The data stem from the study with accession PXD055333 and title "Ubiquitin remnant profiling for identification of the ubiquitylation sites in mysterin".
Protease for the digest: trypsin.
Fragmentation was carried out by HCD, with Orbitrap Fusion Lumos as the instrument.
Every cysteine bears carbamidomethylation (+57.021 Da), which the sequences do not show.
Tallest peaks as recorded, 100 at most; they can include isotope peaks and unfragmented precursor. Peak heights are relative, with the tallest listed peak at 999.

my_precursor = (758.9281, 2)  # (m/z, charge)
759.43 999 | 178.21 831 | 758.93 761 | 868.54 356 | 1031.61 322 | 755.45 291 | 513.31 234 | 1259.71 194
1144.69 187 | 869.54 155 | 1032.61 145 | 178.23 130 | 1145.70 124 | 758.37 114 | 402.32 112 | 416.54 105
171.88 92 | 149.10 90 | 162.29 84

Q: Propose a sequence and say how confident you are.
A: KEDLYLK[+114.0429]PIQR, probability 0.99

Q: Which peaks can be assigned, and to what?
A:
513.31: y(4)
755.45: y(5)
758.93: precursor++
759.43: precursor++ isotope
868.54: y(6)
1031.61: y(7)
1032.61: y(7) isotope
1144.69: y(8)
1145.70: y(8) isotope
1259.71: y(9)

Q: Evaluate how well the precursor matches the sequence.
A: The error is +0.5 ppm relative to the theoretical m/z of 758.9277.

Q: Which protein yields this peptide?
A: Elongation factor 2 (EEF2, P13639), residues 439 to 449.

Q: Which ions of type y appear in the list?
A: y4, y5, y6, y7, y8 and y9.